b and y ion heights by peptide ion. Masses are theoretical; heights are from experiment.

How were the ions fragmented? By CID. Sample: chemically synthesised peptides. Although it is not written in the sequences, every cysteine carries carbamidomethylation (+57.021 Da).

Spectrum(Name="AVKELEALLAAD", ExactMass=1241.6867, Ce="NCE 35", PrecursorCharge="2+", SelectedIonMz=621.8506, mz_values=[205.082, 276.119, 299.208, 371.211, 389.203, 428.250, 484.295, 502.287, 519.813, 536.798, 541.334, 555.332, 573.324, 586.332, 670.377, 702.367, 741.414, 815.451, 854.498, 944.494, 967.582, 1038.619, 1072.589, 1109.656], intensity_values=[17, 17, 3, 4, 50, 3, 25, 23, 100, 4, 37, 75, 24, 3, 27, 16, 29, 2, 100, 6, 60, 40, 6, 2], assignment=["y2", "y3", "b3", "b7^2", "y4", "b4", "b9^2", "y5", "b10^2", "y10^2", "b5", "b11^2", "y6", "y11^2", "b6", "y7", "b7", "y8", "b8", "y9", "b9", "b10", "y10", "b11"])

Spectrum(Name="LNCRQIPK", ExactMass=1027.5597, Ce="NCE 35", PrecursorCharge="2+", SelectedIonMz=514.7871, mz_values=[228.134, 244.166, 357.250, 393.208, 401.224, 441.734, 458.245, 485.308, 544.266, 641.409, 672.325, 785.409, 801.440], intensity_values=[1, 38, 2, 3, 4, 5, 10, 3, 2, 2, 7, 100, 3], assignment=["b2", "y2", "y3", "b6^2", "y6^2", "b7^2", "y7^2", "y4", "b4", "y5", "b5", "b6", "y6"])

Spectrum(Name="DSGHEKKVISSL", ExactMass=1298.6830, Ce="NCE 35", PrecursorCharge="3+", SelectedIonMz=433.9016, mz_values=[132.102, 203.066, 219.134, 306.166, 387.758, 397.147, 419.250, 441.227, 452.279, 497.769, 518.318, 520.809, 526.189, 541.285, 549.319, 584.801, 592.835, 646.413], intensity_values=[6, 4, 6, 3, 3, 8, 41, 2, 3, 18, 6, 13, 7, 28, 40, 100, 7, 6], assignment=["y1", "b2", "y2", "y3", "y7^2", "b4", "y4", "b8^2", "y8^2", "b9^2", "y5", "y9^2", "b5", "b10^2", "y10^2", "b11^2", "y11^2", "y6"])

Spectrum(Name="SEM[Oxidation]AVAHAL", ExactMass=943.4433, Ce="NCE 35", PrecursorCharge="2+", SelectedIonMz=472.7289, mz_values=[203.139, 217.082, 340.198, 364.117, 364.692, 371.663, 407.182, 411.235, 429.213, 435.154, 510.303, 534.223, 581.341, 605.260, 728.376, 742.319, 813.356], intensity_values=[5, 6, 7, 5, 16, 13, 100, 14, 20, 7, 6, 6, 11, 2, 15, 6, 13], assignment=["y2", "b2", "y3", "b3", "y7^2", "b7^2", "b8^2", "y4", "y8^2", "b4", "y5", "b5", "y6", "b6", "y7", "b7", "b8"])

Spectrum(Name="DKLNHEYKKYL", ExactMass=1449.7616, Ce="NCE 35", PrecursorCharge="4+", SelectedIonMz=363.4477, mz_values=[132.102, 244.129, 276.181, 281.825, 295.165, 304.661, 327.512, 343.510, 357.213, 369.182, 386.208, 403.221, 422.234, 423.260, 445.919, 450.714, 471.256, 490.764, 514.762, 547.785, 551.355, 578.809, 608.315], intensity_values=[17, 8, 8, 4, 17, 33, 29, 42, 100, 62, 21, 67, 25, 42, 50, 8, 12, 25, 8, 54, 12, 21, 17], assignment=["y1", "b2", "y4^2", "y6^3", "y2", "b5^2", "y7^3", "b8^3", "b3", "b6^2", "b9^3", "y9^3", "y6^2", "y3", "y10^3", "b7^2", "b4", "y7^2", "b8^2", "y8^2", "y4", "b9^2", "b5"])

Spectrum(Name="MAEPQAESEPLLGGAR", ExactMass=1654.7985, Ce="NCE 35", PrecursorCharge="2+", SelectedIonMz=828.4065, mz_values=[332.127, 360.199, 473.283, 557.239, 628.276, 662.846, 683.420, 727.368, 757.319, 812.462, 844.351, 899.495, 973.393, 1028.537, 1099.574, 1183.530, 1296.614, 1324.686], intensity_values=[1, 5, 2, 2, 4, 100, 24, 5, 7, 6, 2, 18, 10, 12, 11, 2, 5, 11], assignment=["b3", "y4", "y5", "b5", "b6", "y13^2", "y7", "y14^2", "b7", "y8", "b8", "y9", "b9", "y10", "y11", "b11", "b12", "y13"])

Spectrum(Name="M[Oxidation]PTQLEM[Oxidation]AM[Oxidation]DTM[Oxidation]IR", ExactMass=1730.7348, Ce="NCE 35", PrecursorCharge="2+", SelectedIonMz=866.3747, mz_values=[288.203, 435.238, 474.202, 536.286, 587.286, 629.777, 651.313, 693.807, 716.328, 744.331, 792.857, 798.348, 869.386, 934.401, 1016.421, 1081.436, 1145.464, 1196.463, 1258.548, 1386.606, 1557.630], intensity_values=[10, 20, 10, 50, 40, 10, 50, 20, 20, 70, 40, 40, 10, 20, 70, 50, 100, 20, 60, 40, 10], assignment=["y2", "y3", "b4", "y4", "b5", "y10^2", "y5", "y11^2", "b6", "y12^2", "y13^2", "y6", "y7", "b8", "y8", "b9", "y9", "b10", "y10", "y11", "b13"])

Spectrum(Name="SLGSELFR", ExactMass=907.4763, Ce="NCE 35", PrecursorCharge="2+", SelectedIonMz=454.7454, mz_values=[175.119, 201.123, 258.145, 322.187, 345.177, 354.687, 411.229, 435.271, 474.219, 564.314, 587.304, 651.346, 708.367, 734.372], intensity_values=[1, 26, 3, 5, 3, 1, 2, 5, 2, 6, 2, 5, 100, 2], assignment=["y1", "b2", "b3", "y2", "b4", "y6^2", "y7^2", "y3", "b5", "y4", "b6", "y5", "y6", "b7"])

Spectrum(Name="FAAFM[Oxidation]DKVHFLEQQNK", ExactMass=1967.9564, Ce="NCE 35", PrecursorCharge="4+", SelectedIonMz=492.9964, mz_values=[219.113, 404.195, 441.890, 453.738, 484.904, 517.273, 532.255, 560.612, 584.254, 605.789, 608.291, 635.849, 646.315, 693.362, 759.400], intensity_values=[5, 2, 2, 3, 2, 1, 3, 8, 100, 2, 36, 1, 8, 1, 2], assignment=["b2", "b10^3", "b11^3", "y7^2", "b12^3", "y4", "b9^2", "y13^3", "b5", "b10^2", "b15^3", "y10^2", "y5", "y11^2", "y6"])